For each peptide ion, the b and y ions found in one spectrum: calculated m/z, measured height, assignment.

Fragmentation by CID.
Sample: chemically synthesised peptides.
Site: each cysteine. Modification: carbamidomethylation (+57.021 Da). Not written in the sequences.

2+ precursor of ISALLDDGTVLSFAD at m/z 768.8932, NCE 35
272.160 3 b3
352.150 17 y3
385.245 15 b4
439.182 48 y4
498.329 26 b5
552.266 100 y5
613.356 23 b6
651.335 34 y6
728.383 19 b7
752.383 12 y7
785.404 4 b8
809.404 13 y8
886.452 27 b9
924.431 27 y9
985.520 95 b10
1039.458 45 y10
1098.604 95 b11
1152.542 17 y11
1185.636 30 b12
1265.626 3 y12
1332.705 20 b13
1336.663 1 y13
1403.742 1 b14

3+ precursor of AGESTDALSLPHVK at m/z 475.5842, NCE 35
147.113 1 y1
192.124 1 y3++
240.650 2 y4++
246.181 2 y2
258.108 7 b3
297.192 2 y5++
340.708 8 y6++
345.140 3 b4
383.240 1 y3
397.250 6 y7++
432.769 11 y8++
446.188 3 b5
480.293 12 y4
490.282 5 y9++
540.806 16 y10++
561.215 2 b6
584.322 80 y11++
590.286 2 b12++
593.377 5 y5
632.252 8 b7
639.820 25 b13++
648.843 100 y12++
677.354 72 y13++
680.409 18 y6
745.336 3 b8
793.493 1 y7
832.368 2 b9
864.530 1 y8
945.452 1 b10
979.557 1 y9
1080.605 1 y10
1179.564 1 b12

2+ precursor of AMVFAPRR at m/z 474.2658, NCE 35
175.119 76 y1
203.085 61 b2
250.159 10 y4++
302.153 31 b3
323.693 45 y5++
331.220 2 y2
373.227 100 y6++
387.210 1 b7++
428.273 71 y3
438.747 41 y7++
449.222 11 b4
499.310 36 y4
520.259 5 b5
617.312 1 b6
646.378 64 y5
745.447 28 y6
773.413 46 b7
876.487 1 y7

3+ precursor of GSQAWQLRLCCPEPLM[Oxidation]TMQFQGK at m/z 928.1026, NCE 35
273.119 1 b3
304.164 1 y5++
332.193 4 y3
344.156 5 b4
420.208 5 y7++
464.243 2 b8++
479.261 17 y4
493.725 2 y8++
530.236 11 b5
550.267 9 y9++
598.794 100 y10++
600.801 12 b10++
607.320 17 y5
658.294 14 b6
663.315 9 y11++
680.816 24 b11++
711.841 85 y12++
729.342 13 b12++
738.360 20 y6
771.378 16 b7
791.857 82 y13++
793.864 85 b13++
839.408 42 y7
842.390 23 b14++
871.872 37 y14++
898.932 24 b15++
972.450 22 b16++
986.443 29 y8
1006.465 44 y16++
1022.974 12 b17++
1040.564 83 b9
1063.007 34 y17++
1088.494 21 b18++
1099.527 5 y9
1127.036 25 y18++
1196.580 92 y10
1200.594 34 b10
1220.076 58 y19++
1226.057 16 b20++
1255.594 18 y20++
1290.087 13 b21++
1318.597 5 b22++
1319.624 7 y21++
1325.623 6 y11
1360.625 37 b11
1422.676 38 y12
1457.678 1 b12
1582.706 8 y13
1586.720 25 b13
1742.737 1 y14
1796.857 1 b15

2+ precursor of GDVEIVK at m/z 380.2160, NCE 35
147.113 22 y1
173.056 30 b2
246.181 19 y2
272.124 26 b3
294.192 27 y5++
351.705 34 y6++
359.265 26 y3
401.167 7 b4
488.308 59 y4
514.251 14 b5
587.376 100 y5
613.319 30 b6
702.403 1 y6

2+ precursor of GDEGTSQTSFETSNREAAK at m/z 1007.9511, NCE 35
289.187 1 y3
302.098 1 b3
359.120 1 b4
418.230 2 y4
460.167 1 b5
503.252 1 y9++
547.199 1 b6
574.331 2 y5
670.826 1 y12++
675.258 1 b7
688.374 3 y6
775.406 9 y7
776.306 3 b8
778.371 8 y14++
799.340 1 b15++
828.895 4 y15++
857.406 26 y16++
863.338 1 b9
863.861 1 b16++
876.453 23 y8
899.380 3 b17++
921.927 100 y17++
979.440 1 y18++
1010.406 1 b10
1139.449 2 b11
1152.564 11 y10
1239.596 20 y11
1240.496 9 b12
1327.528 1 b13
1340.644 17 y12
1468.703 3 y13
1555.735 5 y14
1597.672 2 b15
1656.782 1 y15
1713.804 1 y16
1726.715 5 b16
1797.752 3 b17
1842.846 1 y17
1868.789 3 b18

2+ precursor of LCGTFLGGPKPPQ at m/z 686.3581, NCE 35
244.129 15 y2
274.122 5 b2
312.179 1 y6++
331.143 1 b3
341.182 98 y3
397.232 1 y8++
432.191 3 b4
469.277 1 y4
516.271 1 b10++
521.290 1 y10++
549.801 1 y11++
564.797 2 b11++
566.330 15 y5
579.260 8 b5
613.324 3 b12++
623.351 20 y6
629.816 4 y12++
680.373 32 y7
692.344 2 b6
749.365 6 b7
793.457 21 y8
806.387 7 b8
903.439 1 b9
940.525 12 y9
1031.534 100 b10
1041.573 4 y10
1098.594 21 y11
1128.587 6 b11
1225.640 1 b12
1258.625 1 y12

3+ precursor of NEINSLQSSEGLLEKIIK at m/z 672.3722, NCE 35
244.093 9 b2
251.192 1 y4++
260.197 1 y2
357.177 10 b3
372.255 1 y6++
373.281 1 y3
457.308 1 y8++
471.220 2 b4
501.376 1 y4
558.252 2 b5
565.345 1 y10++
608.861 4 y11++
630.419 2 y5
729.432 5 y13++
743.503 2 y6
772.948 13 y14++
799.394 1 b7
821.918 3 b15++
829.970 62 y15++
856.587 1 y7
878.460 5 b16++
886.427 100 b8
886.512 100 y16++
913.608 1 y8
935.002 1 b17++
951.033 1 y17++
973.458 1 b9
1042.651 1 y9
1102.501 1 b10
1129.683 1 y10
1159.523 1 b11
1216.715 1 y11
1272.607 1 b12
1514.733 1 b14